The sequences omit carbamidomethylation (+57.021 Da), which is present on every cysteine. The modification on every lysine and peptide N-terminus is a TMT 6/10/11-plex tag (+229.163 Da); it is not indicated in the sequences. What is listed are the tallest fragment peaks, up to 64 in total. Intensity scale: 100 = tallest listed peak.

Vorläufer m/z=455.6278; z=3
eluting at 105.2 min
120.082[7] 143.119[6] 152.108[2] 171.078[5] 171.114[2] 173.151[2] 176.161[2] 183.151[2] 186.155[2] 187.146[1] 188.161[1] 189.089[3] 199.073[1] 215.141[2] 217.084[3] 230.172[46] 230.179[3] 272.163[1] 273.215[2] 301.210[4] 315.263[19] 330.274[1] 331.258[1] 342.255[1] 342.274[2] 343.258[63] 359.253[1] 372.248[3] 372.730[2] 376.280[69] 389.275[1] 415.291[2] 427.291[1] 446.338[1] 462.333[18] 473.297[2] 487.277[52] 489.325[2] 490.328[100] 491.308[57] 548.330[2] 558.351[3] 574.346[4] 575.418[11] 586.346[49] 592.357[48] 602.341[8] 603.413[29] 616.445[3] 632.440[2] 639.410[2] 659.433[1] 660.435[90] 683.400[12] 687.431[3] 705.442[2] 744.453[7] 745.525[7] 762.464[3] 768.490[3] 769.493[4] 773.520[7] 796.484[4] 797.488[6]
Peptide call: LFIGLTDK
Chance of being right: 0.99
Modified residues: only the fixed ones
Formula: C59[13C]8H111N11[15N]2O16
Calculated mass: 1363.8481 Da
Precursor error: +9.9 ppm
Share of listed intensity explained: 77%
Bonds covered: 7 of 7
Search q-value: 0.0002
Source protein: DNA-directed RNA polymerase subunit alpha (rpoA, B8G1Z4)
Protein positions: 223-230
Organism: Desulfitobacterium hafniense
Observed mass: 1363.862 Da
Order not fixed by the main ion series: none
Ions assigned: immonium F 120.082 | IG-CO internal 143.119 | IG internal 171.114 | LT-CO internal 187.146 | TD-CO internal 189.089 | TD-H2O internal 199.073 | LT internal 215.141 | TD internal 217.084 | intact tag 230.172 | GLT internal 272.163 | a(1) 315.263 | b(1) 343.258 | y(1)-NH3 359.253 | y(5)-H2O++ 372.730 | y(1) 376.280 | a(2) 462.333 | y(2)-H2O 473.297 | b(2) 490.328 | y(2) 491.308 | y(3)-H2O 574.346 | a(3) 575.418 | y(3) 592.357 | b(3) 603.413 | a(4) 632.440 | b(4) 660.435 | y(4)-H2O 687.431 | y(4) 705.442 | y(5)-H2O 744.453 | a(5) 745.525 | y(5) 762.464 | b(5) 773.520

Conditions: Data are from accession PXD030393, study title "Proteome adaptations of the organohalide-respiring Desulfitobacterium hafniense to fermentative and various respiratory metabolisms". Organism of origin: Desulfitobacterium hafniense DCB-2. Proteolysis was carried out with trypsin. These are HCD spectra acquired on Orbitrap Fusion Lumos.